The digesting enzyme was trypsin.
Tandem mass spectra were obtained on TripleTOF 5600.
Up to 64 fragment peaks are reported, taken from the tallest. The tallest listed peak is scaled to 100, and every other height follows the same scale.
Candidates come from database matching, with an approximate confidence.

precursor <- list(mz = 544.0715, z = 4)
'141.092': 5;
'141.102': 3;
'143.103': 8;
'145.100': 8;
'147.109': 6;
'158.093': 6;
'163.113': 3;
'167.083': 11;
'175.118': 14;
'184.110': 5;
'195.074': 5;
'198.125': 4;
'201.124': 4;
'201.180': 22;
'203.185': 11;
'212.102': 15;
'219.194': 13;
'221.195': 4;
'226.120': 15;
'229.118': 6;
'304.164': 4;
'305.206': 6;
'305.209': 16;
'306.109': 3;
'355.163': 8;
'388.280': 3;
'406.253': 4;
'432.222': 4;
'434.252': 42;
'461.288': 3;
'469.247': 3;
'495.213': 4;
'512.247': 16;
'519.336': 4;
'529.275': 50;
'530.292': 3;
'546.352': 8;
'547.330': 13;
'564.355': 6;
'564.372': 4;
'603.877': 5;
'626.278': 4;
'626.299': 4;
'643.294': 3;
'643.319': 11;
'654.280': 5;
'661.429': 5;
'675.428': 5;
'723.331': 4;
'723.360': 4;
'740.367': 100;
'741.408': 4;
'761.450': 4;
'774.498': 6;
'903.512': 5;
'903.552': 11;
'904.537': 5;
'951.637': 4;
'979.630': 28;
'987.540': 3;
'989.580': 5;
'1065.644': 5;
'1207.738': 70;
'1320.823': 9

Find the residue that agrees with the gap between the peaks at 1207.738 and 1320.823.
The observed gap, 113.085, agrees with the residue mass of leucine or isoleucine (L/I), 113.084.

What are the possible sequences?
[+304.2054]-ELK[+304.2054]IDIIPNPQER (secure)

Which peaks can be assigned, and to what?
158.09 → y1-NH3
175.12 → y1
184.11 → PN-CO internal
198.13 → PQ-CO internal
201.12 → ID-CO internal
212.10 → PN internal
226.12 → PQ internal
229.12 → ID internal
304.16 → y2
305.21 → cleaved tag
355.16 → PQE internal
406.25 → a1
432.22 → y3
434.25 → b1
512.25 → y4-NH3
519.34 → a2
529.28 → y4
547.33 → b2
626.30 → y5-NH3
643.32 → y5
723.33 → y6-NH3
740.37 → y6
774.50 → LK[+304.2054]ID internal
951.64 → a3
979.63 → b3
1207.74 → b5
1320.82 → b6

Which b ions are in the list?
b1, b2, b3, b5 and b6.

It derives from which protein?
Heat shock protein HSP 90-beta (Hsp90ab1, P11499), residues 70 to 82.

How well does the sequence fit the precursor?
A theoretical m/z of 544.0755 puts the error at -7.3 ppm.